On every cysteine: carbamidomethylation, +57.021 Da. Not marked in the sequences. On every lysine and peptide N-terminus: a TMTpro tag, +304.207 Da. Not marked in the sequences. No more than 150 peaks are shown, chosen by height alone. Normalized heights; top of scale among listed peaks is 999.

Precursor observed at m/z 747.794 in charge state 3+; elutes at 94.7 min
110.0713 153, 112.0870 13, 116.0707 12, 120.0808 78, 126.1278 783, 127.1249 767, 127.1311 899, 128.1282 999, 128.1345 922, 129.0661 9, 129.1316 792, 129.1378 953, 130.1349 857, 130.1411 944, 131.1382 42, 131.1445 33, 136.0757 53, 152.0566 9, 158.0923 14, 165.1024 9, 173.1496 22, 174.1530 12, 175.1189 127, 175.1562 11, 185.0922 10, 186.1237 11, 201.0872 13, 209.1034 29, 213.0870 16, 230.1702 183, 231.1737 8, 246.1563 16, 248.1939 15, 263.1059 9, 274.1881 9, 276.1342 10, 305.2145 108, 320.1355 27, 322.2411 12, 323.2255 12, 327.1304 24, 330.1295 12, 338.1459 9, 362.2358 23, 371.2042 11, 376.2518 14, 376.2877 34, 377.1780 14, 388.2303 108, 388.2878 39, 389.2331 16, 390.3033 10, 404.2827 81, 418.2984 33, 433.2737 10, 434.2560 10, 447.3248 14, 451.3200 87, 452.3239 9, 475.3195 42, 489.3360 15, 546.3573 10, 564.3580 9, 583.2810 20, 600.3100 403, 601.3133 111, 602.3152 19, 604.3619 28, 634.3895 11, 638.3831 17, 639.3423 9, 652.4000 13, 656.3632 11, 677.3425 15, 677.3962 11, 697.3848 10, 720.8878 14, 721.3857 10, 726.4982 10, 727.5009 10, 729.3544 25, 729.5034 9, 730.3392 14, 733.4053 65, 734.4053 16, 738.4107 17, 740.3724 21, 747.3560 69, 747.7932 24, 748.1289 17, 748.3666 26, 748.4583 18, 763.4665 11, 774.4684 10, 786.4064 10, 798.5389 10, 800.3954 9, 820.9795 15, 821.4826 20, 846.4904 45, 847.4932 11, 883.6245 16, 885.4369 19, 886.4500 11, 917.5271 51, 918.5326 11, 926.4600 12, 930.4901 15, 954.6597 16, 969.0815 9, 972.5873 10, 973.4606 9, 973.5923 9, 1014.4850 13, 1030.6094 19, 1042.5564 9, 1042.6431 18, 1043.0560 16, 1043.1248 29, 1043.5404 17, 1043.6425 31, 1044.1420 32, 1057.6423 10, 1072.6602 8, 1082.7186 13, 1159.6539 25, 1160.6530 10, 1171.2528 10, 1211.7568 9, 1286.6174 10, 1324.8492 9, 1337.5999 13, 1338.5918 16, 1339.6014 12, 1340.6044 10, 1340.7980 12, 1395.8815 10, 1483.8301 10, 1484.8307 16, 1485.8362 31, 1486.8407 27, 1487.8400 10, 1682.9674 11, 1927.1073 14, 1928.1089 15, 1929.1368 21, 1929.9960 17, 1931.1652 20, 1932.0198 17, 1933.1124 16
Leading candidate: VAEELALEQAKK 0.99
Mods: only the fixed ones | Elemental formula: C82[13C]21H176N18[15N]6O29 | Calculated monoisotopic mass: 2240.3562 Da | Share of listed intensity explained: 76% | Cleavages seen: 11 of 11 | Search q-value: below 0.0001 | Source protein: MICOS complex subunit MIC19 (CHCHD3, Q9NX63) | Position in protein: 66-77 | Residues the ladder does not order: none
Matched peaks:
ion	m/z
reporter ion	126.1278
reporter ion	127.1249
reporter ion	127.1311
reporter ion	128.1282
reporter ion	128.1345
reporter ion	129.1316
reporter ion	129.1378
reporter ion	130.1349
reporter ion	130.1411
reporter ion	131.1382
reporter ion	131.1445
tag ion	305.2145
a1+	376.2877
b1+	404.2827
a2+	447.3248
y1+	451.3200
y1+ 13C	452.3239
b2+	475.3195
b3+	604.3619
b4+	733.4053
b4+ 13C	734.4053
prec+++	747.7932
prec+++ 13C	748.1289
prec+++ 13C2	748.4583
b5+	846.4904
b5+ 13C	847.4932
y2+	883.6245
b6+	917.5271
b6+ 13C	918.5326
y3+	954.6597
b7+	1030.6094
y4+	1082.7186
b8+	1159.6539
b8+ 13C	1160.6530
y5+	1211.7568
y6+	1324.8492
y7+	1395.8815

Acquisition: Sample species: Homo sapiens. The peptides come from proteins digested with trypsin. Peptides were fragmented with HCD and the spectra were recorded on Orbitrap Exploris 480.